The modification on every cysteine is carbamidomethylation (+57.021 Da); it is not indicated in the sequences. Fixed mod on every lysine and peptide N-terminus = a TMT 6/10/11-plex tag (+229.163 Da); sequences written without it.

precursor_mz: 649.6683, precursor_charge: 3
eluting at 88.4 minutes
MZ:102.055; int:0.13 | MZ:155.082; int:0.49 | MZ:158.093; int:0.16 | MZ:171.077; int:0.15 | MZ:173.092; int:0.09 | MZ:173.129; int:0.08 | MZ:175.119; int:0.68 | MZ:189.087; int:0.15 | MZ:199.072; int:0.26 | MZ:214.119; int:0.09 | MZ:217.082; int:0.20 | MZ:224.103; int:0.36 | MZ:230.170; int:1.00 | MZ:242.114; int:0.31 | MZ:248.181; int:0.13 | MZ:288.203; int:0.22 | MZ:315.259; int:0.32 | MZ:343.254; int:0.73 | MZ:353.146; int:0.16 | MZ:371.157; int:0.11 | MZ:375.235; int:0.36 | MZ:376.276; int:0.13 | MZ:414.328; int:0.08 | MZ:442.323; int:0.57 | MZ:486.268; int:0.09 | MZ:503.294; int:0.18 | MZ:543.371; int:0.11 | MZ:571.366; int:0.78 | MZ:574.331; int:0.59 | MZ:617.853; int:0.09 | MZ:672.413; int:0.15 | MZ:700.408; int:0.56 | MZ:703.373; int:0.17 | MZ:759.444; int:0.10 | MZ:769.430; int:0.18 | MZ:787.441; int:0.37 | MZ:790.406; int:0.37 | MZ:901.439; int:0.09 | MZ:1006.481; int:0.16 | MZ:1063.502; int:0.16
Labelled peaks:
  102.055 imm(E)
  155.082 int. PG
  158.093 y(1)-NH3+
  175.119 y(1)+
  189.087 int. ES-CO
  199.072 int. ES-H2O
  217.082 int. ES
  224.103 int. SPG-H2O
  230.170 whole tag
  242.114 int. SPG
  288.203 y(2)+
  315.259 a(1)+
  343.254 b(1)+
  371.157 int. ESPG
  375.235 y(3)+
  414.328 a(2)+
  442.323 b(2)+
  486.268 y(4)-NH3+
  503.294 y(4)+
  543.371 a(3)+
  571.366 b(3)+
  574.331 y(5)+
  672.413 a(4)+
  700.408 b(4)+
  703.373 y(6)+
  759.444 a(5)+
  769.430 b(5)-H2O+
  787.441 b(5)+
  790.406 y(7)+
  901.439 y(8)-H2O+
  1006.481 y(9)+
  1063.502 y(10)+
Best hit: IVEESPGSESEAQSLR
Confidence: very high, 99%
Other candidates: -
Modified residues: only the fixed ones | Chemical formula: C78[13C]4H136N21[15N]O32 | Calculated mass: 1945.9796 Da | Precursor mass error: +1.8 ppm | Intensity explained: 92% | Precursor neutral mass: 1945.983 Da | Order not shown by the fragments: S8-E9

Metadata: In terms of species, the sample is from Emiliania huxleyi. Quantitative TMT proteomics of whole-cell Emiliania huxleyi proteome over a 24 hour light/dark cycle, and comparing calcifying C-cells with non-calcifying N-cells. The design samples time points across the diel cycle. The protein sample was treated with trypsin for digestion. Spectra were acquired by HCD fragmentation; the instrument was Q Exactive HF.